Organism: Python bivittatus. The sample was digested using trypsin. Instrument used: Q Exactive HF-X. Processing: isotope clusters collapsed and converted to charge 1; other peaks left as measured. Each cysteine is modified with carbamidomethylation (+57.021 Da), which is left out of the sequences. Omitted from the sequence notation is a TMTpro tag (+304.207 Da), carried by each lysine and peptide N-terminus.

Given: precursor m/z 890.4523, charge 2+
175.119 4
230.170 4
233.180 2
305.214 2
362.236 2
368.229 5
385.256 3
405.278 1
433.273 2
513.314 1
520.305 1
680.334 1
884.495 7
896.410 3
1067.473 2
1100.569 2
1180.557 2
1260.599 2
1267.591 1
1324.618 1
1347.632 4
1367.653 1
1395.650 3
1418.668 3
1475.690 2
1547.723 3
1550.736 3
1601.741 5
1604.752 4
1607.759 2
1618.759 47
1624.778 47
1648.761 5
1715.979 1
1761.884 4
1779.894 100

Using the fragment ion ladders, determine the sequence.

The neutral mass calculated from the precursor m/z 890.4523 and charge 2+ is 1778.890 Da.

From the C-terminus, the y series, with water plus one proton (19.018) as its origin:
y1 175.119: +156.101 = R
y3 385.256: +210.137 = a mass that would fit L/I + P
y? 513.314: +128.058 = a mass that would fit Q, or A + G
y? 884.495: +371.181 = a gap of unknown composition
y? 1100.569: +216.074 = a mass that would fit D + T, or E + S
y? 1260.599: +160.030 = C(+57.02)
y? 1347.632: +87.033 = S
y? 1418.668: +71.036 = A
Whole peptide (MH+) minus the last y ion: 361.23 = G with the terminal +304.21

b series, read from the N-terminus, starting from a proton (1.007):
b1 362.236: +361.229 = G with the terminal +304.21
b2 433.273: +71.037 = A
b3 520.305: +87.032 = S
b4 680.334: +160.029 = C(+57.02)
b6 896.410: +216.076 = a mass that would fit D + T, or E + S
b? 1067.473: +171.063 = a mass that would fit G + N
b? 1180.557: +113.084 = L/I
b? 1267.591: +87.034 = S
b? 1324.618: +57.027 = G
b? 1395.650: +71.032 = A
From the last b ion to the whole peptide (MH+ - H2O): 366.24 = a gap of unknown composition

That gives GASC<216.076><171.063>LSGA<210.137>R; these steps do not settle the rest. Any L could be I.

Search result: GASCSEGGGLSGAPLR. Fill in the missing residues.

216.076 = SE (calculated 216.075)
171.063 = GGG (calculated 171.064)
210.137 = PL (calculated 210.137)
Calculated mass 1778.891 Da; observed 1778.890 Da.

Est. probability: 99%
Annotation: {"1779.894": "prec", "884.495": "y10", "368.229": "y3-NH3", "1347.632": "y14", "175.119": "y1", "1395.650": "b13", "1418.668": "y15", "385.256": "y3", "896.410": "b6", "1100.569": "y12", "362.236": "b1", "433.273": "b2", "305.214": "intact tag", "1260.599": "y13", "1067.473": "b9", "1180.557": "b10", "520.305": "b3", "1367.653": "a13", "680.334": "b4", "1324.618": "b12", "513.314": "y5", "1267.591": "b11", "405.278": "a2"}